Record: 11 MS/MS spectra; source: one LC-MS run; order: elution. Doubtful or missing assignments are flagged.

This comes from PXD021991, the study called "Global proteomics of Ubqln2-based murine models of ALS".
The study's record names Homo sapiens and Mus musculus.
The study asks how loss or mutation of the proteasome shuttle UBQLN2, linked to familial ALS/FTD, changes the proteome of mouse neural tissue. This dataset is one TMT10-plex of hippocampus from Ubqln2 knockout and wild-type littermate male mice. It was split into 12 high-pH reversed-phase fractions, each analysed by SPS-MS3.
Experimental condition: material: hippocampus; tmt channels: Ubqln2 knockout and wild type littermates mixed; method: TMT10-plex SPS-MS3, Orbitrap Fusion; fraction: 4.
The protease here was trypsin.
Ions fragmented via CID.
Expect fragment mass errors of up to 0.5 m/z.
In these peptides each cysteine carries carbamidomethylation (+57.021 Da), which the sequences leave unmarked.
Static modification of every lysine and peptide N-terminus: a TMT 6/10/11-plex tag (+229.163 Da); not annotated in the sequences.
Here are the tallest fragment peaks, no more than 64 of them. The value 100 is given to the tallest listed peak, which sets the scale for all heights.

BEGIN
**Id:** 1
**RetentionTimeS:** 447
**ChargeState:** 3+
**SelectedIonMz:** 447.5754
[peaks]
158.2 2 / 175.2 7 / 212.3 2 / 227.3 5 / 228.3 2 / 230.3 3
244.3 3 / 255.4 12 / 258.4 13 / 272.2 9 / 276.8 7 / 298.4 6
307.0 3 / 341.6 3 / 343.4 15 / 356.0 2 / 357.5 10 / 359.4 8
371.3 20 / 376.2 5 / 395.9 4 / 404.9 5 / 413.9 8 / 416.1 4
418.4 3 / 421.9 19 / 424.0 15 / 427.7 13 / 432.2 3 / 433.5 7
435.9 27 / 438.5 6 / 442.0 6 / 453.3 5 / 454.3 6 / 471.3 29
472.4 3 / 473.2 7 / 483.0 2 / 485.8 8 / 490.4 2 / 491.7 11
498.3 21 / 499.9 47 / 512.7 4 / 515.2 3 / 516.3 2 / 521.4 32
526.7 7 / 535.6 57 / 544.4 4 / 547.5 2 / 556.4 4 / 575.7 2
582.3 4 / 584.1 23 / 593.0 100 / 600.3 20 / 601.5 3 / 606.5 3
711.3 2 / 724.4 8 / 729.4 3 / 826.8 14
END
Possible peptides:
  ERPEEQAPR [99%]
Modified residues: only the fixed ones
Monoisotopic mass: 1339.7047 Da
Backbone bonds with an ion: 8 of 8
Measured neutral mass: 1339.704 Da
Marked peaks: b7^2 535.6 | b6^2 499.9 | y4 471.3 | b5^2 435.9 | b8^2 584.1 | b2-17 498.3 | b4^2 371.3 | y5 600.3 | y3 343.4 | b2^2 258.4 | y2 272.2 | y7^2 413.9 | b1 359.4 | y1 175.2 | y6 729.4 | y4 M+1 472.4

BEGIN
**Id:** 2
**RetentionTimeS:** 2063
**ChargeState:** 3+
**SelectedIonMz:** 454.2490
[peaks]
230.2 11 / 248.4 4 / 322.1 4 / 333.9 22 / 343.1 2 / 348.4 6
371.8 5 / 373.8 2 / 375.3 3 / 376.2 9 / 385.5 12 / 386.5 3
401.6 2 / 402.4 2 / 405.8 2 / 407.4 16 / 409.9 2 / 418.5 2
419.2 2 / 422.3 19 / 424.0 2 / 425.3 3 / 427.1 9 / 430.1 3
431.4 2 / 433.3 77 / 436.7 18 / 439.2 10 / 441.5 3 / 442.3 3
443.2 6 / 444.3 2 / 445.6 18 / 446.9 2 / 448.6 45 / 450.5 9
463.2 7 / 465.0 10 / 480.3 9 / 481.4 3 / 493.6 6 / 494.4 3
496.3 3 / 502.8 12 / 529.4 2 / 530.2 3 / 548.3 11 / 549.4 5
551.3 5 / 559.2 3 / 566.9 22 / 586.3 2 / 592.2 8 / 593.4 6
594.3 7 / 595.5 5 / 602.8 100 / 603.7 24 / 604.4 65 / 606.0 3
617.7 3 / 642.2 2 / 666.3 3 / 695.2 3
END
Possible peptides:
  IHADM[+15.9949]DGK [99%]
Modified residues: oxidation on M5
Monoisotopic mass: 1359.7222 Da
Backbone bonds with an ion: 6 of 7
Measured neutral mass: 1359.725 Da
Marked peaks: y2 433.3 | precursor-18^3 448.6 | b4^2 333.9 | b5^2 407.4 | y3 548.3 | b6^2 465.0 | y1 376.2 | b2 480.3 | b3 551.3 | b4 666.3 | b2 M+1 481.4 | y4 695.2

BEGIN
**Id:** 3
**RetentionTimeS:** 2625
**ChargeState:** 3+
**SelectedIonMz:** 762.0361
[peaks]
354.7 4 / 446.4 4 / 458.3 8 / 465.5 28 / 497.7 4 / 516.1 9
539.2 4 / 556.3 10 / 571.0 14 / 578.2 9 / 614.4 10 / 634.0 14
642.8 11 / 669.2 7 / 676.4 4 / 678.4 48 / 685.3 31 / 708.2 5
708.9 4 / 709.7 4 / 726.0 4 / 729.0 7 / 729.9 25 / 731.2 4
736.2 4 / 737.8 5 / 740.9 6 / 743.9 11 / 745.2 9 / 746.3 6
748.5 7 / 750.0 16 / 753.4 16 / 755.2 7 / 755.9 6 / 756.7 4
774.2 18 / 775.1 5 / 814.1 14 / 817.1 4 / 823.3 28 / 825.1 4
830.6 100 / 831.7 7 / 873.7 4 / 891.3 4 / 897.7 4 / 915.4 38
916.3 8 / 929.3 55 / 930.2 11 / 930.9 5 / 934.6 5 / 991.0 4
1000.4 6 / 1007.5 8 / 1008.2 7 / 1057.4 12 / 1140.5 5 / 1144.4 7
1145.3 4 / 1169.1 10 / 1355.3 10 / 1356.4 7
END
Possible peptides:
  TGPEAETPGASGAPGEAEAAER [90%]
Modified residues: only the fixed ones
Monoisotopic mass: 2283.0818 Da
Backbone bonds with an ion: 6 of 21
Measured neutral mass: 2283.086 Da
Marked peaks: y9 929.3 | b13^2 678.4 | b7 915.4 | b5 or y15^2 685.3 | y9^2 465.5 | b12-18^2 634.0 | y11 1057.4 | y9 M+1 930.2 | b12^2 642.8 | b11^2 or b4 614.4 | b7 M+1 916.3 | b13-18^2 669.2 | y12 1144.4 | y10 1000.4 | b10 1140.5 | y12 M+1 1145.3 | b20^2 991.0

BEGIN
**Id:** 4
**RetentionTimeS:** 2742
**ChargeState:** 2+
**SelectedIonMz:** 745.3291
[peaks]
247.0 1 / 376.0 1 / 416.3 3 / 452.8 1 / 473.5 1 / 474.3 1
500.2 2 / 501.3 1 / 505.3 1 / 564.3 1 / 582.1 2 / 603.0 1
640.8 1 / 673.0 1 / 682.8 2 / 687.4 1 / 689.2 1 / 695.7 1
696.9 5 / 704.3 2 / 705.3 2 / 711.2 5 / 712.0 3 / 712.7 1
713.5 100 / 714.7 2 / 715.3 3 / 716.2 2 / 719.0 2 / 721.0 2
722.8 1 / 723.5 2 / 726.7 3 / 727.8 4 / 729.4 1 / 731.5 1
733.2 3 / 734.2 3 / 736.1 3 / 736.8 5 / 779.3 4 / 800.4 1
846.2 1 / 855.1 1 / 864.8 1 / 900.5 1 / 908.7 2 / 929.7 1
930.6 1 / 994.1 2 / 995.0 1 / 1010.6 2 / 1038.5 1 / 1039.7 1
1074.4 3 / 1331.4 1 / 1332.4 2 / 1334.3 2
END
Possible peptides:
  ADM[+15.9949]TDEEFMR [90%]
Modified residues: oxidation on M3
Monoisotopic mass: 1488.6428 Da
Backbone bonds with an ion: 3 of 9
Measured neutral mass: 1488.644 Da
Marked peaks: y5 711.2 | b5 779.3 | b2 416.3 | y8 1074.4 | y4 582.1

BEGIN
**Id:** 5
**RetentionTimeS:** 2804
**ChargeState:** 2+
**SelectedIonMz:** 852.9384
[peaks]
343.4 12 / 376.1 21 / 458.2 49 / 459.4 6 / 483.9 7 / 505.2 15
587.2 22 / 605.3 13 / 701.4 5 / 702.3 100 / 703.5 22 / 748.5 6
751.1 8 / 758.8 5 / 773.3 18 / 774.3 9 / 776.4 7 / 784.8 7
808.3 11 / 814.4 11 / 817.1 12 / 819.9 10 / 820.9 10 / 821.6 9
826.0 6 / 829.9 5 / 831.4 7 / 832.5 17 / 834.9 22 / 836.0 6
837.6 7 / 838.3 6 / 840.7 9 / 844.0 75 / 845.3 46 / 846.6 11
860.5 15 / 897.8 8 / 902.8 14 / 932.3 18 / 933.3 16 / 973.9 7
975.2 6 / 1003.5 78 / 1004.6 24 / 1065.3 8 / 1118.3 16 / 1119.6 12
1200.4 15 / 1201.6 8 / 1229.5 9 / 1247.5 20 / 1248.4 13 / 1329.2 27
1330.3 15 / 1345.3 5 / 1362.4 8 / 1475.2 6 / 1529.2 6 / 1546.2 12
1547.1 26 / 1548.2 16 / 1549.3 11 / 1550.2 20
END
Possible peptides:
  LDEDASPNEEK [99%]
Modified residues: only the fixed ones
Monoisotopic mass: 1703.8620 Da
Backbone bonds with an ion: 9 of 10
Measured neutral mass: 1703.862 Da
Marked peaks: b4 702.3 | y7 1003.5 | precursor-18^2 844.0 | b2 458.2 | y5 845.3 | y7 M+1 1004.6 | b3 587.2 | y1 376.1 | y9 1247.5 | y6 932.3 | b5 773.3 | y8 1118.3 | y2 505.2 | b9 1200.4 | y9 M+1 1248.4 | b5 M+1 774.3 | y9-18 1229.5 | y10 1362.4 | y4 748.5

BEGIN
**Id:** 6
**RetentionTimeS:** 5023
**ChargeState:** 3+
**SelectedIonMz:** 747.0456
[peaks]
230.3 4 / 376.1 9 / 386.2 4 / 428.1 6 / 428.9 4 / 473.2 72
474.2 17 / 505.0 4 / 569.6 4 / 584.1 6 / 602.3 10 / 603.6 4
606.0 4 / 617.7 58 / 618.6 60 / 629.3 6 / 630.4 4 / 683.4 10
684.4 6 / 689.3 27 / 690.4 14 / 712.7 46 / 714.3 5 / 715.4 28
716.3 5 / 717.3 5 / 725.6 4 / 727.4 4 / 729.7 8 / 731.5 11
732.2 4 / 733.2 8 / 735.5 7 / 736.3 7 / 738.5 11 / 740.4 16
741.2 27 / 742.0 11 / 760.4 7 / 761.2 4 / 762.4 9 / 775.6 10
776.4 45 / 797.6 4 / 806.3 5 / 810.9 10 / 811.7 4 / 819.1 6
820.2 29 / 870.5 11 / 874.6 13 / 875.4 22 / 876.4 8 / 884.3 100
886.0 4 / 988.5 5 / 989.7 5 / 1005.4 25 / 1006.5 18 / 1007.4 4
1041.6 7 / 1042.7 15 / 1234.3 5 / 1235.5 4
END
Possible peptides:
  RGWPETYDMNASEPK [99%]
Modified residues: only the fixed ones
Monoisotopic mass: 2238.1145 Da
Backbone bonds with an ion: 9 of 14
Measured neutral mass: 2238.115 Da
Marked peaks: b13^2 884.3 | y2 473.2 | b8^2 617.7 | precursor-18^3 741.2 | y4 689.3 | y7 1005.4 | y7 M+1 1006.5 | y2 M+1 474.2 | b10^2 740.4 | y4 M+1 690.4 | y6 874.6 | b10-18^2 731.5 | b9^2 683.4 | y3 602.3 | y1 376.1 | y5 760.4 | b3 629.3 | y5 M+1 761.2 | b1 386.2

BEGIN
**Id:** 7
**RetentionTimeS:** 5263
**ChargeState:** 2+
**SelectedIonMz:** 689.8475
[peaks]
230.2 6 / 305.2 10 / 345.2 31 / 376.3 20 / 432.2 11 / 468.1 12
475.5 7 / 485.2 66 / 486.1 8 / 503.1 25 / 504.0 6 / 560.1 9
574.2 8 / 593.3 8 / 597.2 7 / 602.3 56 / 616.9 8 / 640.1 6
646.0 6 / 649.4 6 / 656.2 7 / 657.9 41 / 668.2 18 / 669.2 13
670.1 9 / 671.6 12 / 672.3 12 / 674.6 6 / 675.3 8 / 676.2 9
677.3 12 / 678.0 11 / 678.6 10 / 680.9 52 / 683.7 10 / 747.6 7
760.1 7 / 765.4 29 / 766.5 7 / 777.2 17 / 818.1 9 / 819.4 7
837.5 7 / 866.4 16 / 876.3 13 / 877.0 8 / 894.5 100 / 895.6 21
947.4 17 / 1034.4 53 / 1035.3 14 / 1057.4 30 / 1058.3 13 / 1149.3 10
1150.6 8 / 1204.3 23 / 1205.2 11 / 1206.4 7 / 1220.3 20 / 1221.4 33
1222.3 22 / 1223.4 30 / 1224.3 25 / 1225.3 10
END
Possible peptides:
  DSAVYEYFR [99%]
Modified residues: only the fixed ones
Monoisotopic mass: 1377.6768 Da
Backbone bonds with an ion: 7 of 8
Measured neutral mass: 1377.680 Da
Marked peaks: b6 894.5 | y3 485.2 | b4 602.3 | y8 1034.4 | precursor-18^2 680.9 | b1 345.2 | b7 1057.4 | b5 765.4 | b3 503.1 | b6 M+1 895.6 | y5 777.2 | y7 947.4 | a6 866.4 | y8 M+1 1035.3 | y6 876.3 | b7 M+1 1058.3 | y3-17 468.1 | b2 432.2 | y2-17 305.2 | a4 574.2 | y3 M+1 486.1 | b5 M+1 766.5 | y4-17 597.2 | b3 M+1 504.0

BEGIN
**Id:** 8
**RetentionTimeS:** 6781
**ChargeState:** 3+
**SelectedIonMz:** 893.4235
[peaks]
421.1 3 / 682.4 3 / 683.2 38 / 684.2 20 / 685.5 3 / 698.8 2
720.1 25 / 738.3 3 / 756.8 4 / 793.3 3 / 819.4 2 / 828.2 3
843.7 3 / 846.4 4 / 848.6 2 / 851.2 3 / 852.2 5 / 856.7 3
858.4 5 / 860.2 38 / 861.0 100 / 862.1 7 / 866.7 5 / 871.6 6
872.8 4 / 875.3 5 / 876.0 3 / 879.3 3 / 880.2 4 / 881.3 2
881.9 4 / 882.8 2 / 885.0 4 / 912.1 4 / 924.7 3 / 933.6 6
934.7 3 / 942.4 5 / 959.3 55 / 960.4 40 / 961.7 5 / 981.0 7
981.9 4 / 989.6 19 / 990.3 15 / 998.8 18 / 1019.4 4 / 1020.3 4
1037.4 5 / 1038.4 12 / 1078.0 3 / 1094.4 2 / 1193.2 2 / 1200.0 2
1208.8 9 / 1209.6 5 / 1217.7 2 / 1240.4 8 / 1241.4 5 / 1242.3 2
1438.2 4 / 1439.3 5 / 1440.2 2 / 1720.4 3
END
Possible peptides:
  ENGSDNLPPSPGSGDQTLPDHAPF [60%]
Measured neutral mass: 2677.249 Da
Marked peaks: b7 959.3 | b7 M+1 960.4 | y17^2 860.2 | y6 683.2 | y14^2 720.1 | y6 M+1 684.2 | b18-18^2 989.6 | b18^2 998.8 | b8-18 or b19-18^2 1038.4 | b22^2 1208.8 | b10 1240.4 | b10 M+1 1241.4 | b6 846.4 | y8-18 879.3 | b6-18 828.2

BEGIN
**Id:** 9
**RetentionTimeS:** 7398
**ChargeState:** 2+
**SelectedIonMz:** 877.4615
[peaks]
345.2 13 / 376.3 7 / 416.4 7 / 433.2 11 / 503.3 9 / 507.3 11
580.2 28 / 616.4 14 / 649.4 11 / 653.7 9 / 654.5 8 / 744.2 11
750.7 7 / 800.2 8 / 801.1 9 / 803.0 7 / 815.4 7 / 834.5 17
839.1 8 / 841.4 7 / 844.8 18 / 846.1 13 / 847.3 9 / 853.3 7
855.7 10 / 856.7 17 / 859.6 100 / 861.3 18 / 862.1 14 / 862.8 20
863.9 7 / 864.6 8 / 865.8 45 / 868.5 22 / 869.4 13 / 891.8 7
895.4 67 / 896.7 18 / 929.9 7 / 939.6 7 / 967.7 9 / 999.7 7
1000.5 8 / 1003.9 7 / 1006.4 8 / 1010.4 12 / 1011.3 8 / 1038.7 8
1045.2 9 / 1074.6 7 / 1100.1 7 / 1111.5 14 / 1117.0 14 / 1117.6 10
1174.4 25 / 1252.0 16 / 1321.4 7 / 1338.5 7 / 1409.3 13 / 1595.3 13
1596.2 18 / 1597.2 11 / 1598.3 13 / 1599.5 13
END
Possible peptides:
  DASLQDWEFGK [99%]
Modified residues: only the fixed ones
Monoisotopic mass: 1752.9088 Da
Backbone bonds with an ion: 10 of 10
Measured neutral mass: 1752.908 Da
Marked peaks: b6 859.6 | y5 895.4 | y3 580.2 | b8 1174.4 | precursor-18^2 868.5 | b4 616.4 | b1 345.2 | y6 1010.4 | b5 744.2 | y2 433.2 | b3 503.3 | b7 1045.2 | y6 M+1 1011.3 | y1 376.3 | y9 1338.5 | b6-18 841.4

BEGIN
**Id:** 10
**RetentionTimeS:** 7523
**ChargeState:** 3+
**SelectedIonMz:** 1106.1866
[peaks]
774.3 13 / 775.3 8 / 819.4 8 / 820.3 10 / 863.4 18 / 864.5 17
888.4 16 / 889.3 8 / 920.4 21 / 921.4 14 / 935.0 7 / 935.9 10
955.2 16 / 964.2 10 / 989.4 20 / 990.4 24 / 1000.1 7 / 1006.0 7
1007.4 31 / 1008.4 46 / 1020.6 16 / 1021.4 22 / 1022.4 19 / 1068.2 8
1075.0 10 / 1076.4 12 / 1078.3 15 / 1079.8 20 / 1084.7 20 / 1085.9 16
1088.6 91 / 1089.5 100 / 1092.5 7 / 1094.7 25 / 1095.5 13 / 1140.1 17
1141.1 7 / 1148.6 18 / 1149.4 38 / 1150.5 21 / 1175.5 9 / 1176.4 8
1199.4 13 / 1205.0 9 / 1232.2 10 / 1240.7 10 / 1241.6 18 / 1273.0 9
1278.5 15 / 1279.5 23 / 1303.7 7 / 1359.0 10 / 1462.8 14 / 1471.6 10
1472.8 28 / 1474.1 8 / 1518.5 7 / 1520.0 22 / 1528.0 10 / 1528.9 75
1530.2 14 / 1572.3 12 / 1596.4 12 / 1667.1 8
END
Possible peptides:
  TTQDVNTGEGSEFADSGIEGATTDTDLLSR [90%]
Modified residues: only the fixed ones
Monoisotopic mass: 3315.5429 Da
Backbone bonds with an ion: 11 of 29
Measured neutral mass: 3315.538 Da
Marked peaks: y11 1149.4 | y9 1021.4 | y11 M+1 1150.5 | y8 920.4 | b7 989.4 | b19^2 1084.7 | b21^2 1148.6 | b6 888.4 | y12 1278.5 | y8 M+1 921.4 | b27-18^2 1462.8 | b5 774.3 | b27^2 1471.6 | b9 1175.5 | b5 M+1 775.3 | b9 M+1 1176.4 | y7 819.4 | b6 M+1 889.3 | y10 1092.5

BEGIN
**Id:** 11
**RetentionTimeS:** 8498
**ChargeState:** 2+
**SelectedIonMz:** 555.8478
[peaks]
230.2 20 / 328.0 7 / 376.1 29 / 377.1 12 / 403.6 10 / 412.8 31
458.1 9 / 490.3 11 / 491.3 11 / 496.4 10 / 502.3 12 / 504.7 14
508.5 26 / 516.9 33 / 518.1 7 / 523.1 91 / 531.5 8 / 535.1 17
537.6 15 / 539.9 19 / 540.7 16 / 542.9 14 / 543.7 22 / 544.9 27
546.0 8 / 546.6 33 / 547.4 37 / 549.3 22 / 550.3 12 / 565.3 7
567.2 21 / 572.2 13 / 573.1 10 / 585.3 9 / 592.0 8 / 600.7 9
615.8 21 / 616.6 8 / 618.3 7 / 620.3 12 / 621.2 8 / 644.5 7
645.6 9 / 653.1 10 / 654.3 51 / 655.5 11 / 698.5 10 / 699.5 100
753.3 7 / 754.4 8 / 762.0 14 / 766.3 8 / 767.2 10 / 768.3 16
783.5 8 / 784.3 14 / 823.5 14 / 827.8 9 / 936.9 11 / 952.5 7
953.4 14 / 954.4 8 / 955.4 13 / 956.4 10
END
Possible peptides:
  LFYLGIR [80%]
  IFYIGLR [10%]
Measured neutral mass: 1109.681 Da
Marked peaks under the best match: precursor-18^2 546.6 | y6 768.3 | b5 823.5 | b2 490.3 | b4 766.3 | y3-17 328.0